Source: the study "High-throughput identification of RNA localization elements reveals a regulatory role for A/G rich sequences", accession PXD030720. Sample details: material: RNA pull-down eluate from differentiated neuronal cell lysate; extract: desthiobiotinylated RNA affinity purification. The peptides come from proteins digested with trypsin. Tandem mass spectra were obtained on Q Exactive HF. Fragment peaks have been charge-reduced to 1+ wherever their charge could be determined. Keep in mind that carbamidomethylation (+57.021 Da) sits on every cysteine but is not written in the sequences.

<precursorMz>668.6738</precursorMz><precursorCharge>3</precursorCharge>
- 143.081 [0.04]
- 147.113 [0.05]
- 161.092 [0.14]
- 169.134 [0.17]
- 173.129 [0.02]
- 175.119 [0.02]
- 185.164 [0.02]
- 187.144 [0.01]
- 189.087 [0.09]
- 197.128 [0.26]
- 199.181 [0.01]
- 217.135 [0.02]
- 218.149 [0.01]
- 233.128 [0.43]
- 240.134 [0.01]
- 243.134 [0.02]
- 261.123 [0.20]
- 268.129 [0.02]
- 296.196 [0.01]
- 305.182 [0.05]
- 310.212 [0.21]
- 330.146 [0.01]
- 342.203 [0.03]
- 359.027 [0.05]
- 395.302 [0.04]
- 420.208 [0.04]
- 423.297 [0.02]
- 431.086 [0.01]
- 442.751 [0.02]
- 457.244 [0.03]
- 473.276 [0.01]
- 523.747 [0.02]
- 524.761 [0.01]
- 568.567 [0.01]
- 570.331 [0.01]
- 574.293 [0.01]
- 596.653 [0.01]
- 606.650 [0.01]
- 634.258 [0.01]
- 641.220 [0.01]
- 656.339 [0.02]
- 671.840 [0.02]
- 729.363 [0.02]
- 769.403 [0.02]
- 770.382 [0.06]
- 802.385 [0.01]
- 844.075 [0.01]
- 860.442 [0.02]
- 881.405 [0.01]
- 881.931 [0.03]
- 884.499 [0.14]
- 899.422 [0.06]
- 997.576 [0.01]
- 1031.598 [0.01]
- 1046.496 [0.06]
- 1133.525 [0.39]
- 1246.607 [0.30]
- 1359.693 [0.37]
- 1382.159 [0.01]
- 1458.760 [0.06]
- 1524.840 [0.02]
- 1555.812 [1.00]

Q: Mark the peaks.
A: 147.113 y1; 161.092 a2; 169.134 PV-CO internal; 189.087 b2; 197.128 PV internal; 218.149 y2; 233.128 PY-CO internal; 261.123 PY internal; 268.129 b3-H2O; 305.182 y3; 310.212 PVI internal; 420.208 y4; 423.297 PVIL internal; 457.244 PYPV internal; 473.276 YPVI internal; 523.747 y9²⁺; 570.331 PYPVI internal; 656.339 y6; 671.840 y12-NH3²⁺; 769.403 y14-H2O²⁺; 770.382 y7; 881.405 y8-H2O; 899.422 y8; 1046.496 y9; 1133.525 y10; 1246.607 y11; 1359.693 y12; 1458.760 y13; 1555.812 y14

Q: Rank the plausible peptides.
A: TSPYPVILSFENHVDSAK
P(correct): 99%